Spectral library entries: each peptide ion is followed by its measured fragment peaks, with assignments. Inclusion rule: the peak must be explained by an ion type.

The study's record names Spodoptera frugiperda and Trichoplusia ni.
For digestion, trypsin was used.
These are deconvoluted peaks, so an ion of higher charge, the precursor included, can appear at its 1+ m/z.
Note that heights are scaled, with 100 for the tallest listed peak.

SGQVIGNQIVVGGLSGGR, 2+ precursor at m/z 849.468
145.061 10 b2
175.119 12 y1
183.113 5 int(LS-H2O)
185.165 5 int(VI-CO)
186.087 5 int(GQ)
200.139 4 int(QV-CO)
201.123 4 int(LS)
213.159 4 int(VI)
228.134 5 int(QV)
243.109 3 int(NQ)
255.109 4 b3-H2O
273.119 75 b3
285.155 4 int(GQV)
289.162 6 y3
300.129 4 int(GNQ)
344.193 15 a4
354.178 3 b4-H2O
355.159 4 b4-NH3
372.188 41 b4
376.194 10 y4
413.216 6 int(IGNQ)
485.271 7 b5
546.301 7 y6
586.296 3 y7-NH3
603.321 44 y7
639.310 3 b7-NH3
702.389 33 y8
801.458 47 y9
914.541 29 y10
1025.575 4 y11-NH3
1042.600 17 y11
1156.643 17 y12
1196.641 8 y13-NH3
1213.664 100 y13
1309.721 3 y14-NH3
1326.749 46 y14
1425.812 7 y15
Estimated confidence: 99%